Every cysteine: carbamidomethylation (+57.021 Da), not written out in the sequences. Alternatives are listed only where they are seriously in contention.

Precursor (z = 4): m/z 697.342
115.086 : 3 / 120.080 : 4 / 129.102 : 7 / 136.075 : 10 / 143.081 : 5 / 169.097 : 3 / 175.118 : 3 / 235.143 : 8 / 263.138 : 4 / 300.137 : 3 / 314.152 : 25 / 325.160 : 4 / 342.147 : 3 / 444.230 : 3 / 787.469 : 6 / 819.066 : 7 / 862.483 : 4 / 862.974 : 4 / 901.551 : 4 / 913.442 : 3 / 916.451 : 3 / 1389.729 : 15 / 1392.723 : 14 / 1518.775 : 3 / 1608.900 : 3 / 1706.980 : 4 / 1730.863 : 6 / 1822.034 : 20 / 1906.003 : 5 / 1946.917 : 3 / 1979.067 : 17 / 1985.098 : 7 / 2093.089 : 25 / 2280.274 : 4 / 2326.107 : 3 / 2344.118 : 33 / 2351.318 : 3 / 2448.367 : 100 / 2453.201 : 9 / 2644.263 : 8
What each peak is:
* 175.118 = y1
* 1389.729 = y11
* 1518.775 = y12
* 1730.863 = y14
* 916.451 = y15²⁺
* 1946.917 = y16
* 2344.118 = y20
* 2644.263 = y23
* 143.081 = b2
* 2326.107 = y20-H2O
* 115.086 = a2
* 120.080 = immonium F
Hits:
* AAATQPDGKDTPDEPWAFPAREFLR (confidence 0.90)
PTMs: none | Molecular formula: C125H184N34O39 | Intensity explained: 22% | From protein: Staphylococcal nuclease domain-containing protein 1 (Snd1, Q78PY7) | Species: Mus musculus | Precursor neutral mass: 2785.339 Da | Residues the ladder does not order: A3-Q5, P6-K9, P12-D13, P15-L24

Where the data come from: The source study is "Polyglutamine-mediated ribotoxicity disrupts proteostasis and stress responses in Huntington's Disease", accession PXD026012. Species listed for the study: Homo sapiens and Mus musculus. Sample details: method: HCD, Orbitrap MS/MS peak list (MaxQuant). Peptides were generated by digestion with trypsin. Fragment peaks have been charge-reduced to 1+ wherever their charge could be determined.